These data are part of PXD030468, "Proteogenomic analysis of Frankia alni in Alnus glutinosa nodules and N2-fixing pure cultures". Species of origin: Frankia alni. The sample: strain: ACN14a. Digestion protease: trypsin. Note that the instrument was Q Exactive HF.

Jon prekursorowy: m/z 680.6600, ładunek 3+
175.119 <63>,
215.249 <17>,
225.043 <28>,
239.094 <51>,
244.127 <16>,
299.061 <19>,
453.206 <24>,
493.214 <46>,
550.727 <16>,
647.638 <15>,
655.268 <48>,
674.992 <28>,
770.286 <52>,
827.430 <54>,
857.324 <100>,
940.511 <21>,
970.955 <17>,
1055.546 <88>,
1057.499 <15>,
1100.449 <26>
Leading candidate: VSQIRNEIDKSDSDYDR
Estimated probability: 99%
Modified residues: none
Cleavages seen: 9 of 16
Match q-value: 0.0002
Ion assignments: 175.12 [y1], 453.21 [y3], 655.27 [y5], 770.29 [y6], 857.32 [y7], 493.21 [y8²⁺], 1100.45 [y9], 550.73 [y9²⁺], 970.96 [y16²⁺], 647.64 [y16³⁺], 827.43 [b7], 940.51 [b8], 1055.55 [b9], 674.99 [precursor-NH3³⁺], 244.13 [internal-DK]